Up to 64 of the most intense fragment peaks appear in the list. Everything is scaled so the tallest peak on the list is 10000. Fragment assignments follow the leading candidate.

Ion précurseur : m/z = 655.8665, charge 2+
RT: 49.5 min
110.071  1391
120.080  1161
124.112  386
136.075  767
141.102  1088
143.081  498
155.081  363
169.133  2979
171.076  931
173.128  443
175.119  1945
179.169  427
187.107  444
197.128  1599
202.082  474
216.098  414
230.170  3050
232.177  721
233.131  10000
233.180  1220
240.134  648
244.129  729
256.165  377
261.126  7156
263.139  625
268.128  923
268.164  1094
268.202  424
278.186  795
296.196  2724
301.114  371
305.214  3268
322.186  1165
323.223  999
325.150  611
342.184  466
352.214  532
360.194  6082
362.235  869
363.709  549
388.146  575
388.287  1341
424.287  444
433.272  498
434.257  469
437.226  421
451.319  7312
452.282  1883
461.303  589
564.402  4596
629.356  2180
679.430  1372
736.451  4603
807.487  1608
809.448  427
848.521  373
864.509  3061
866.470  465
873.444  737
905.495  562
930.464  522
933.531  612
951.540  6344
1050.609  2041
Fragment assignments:
- 187.107: internal-VS
- 197.128: b2-CH4SO
- 216.098: internal-SGA
- 233.131: a2
- 244.129: internal-VSG
- 261.126: b2
- 296.196: b3-CH4SO
- 301.114: internal-GAGD
- 305.214: whole tag
- 342.184: b3-H2O
- 360.194: b3
- 451.319: y1
- 564.402: y2
- 679.430: y3
- 736.451: y4
- 807.487: y5
- 864.509: y6
- 933.531: y7-H2O
- 951.540: y7
- 1050.609: y8
Assignment: M(ox)LVSGAGDIK(tmtpro) - 99%
Modified residues: oxidation on M1 and a TMTpro tag on K10
Theoretical neutral mass: 1309.7236 Da
Backbone bonds with an ion: 8 of 9
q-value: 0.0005
Measured neutral mass: 1309.718 Da
Stretches of unproven order: M1-L2

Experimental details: Sample source (organism): Homo sapiens. Digestion was done with trypsin. The fragmentation method was HCD, and the measurements were made on Orbitrap Exploris 480.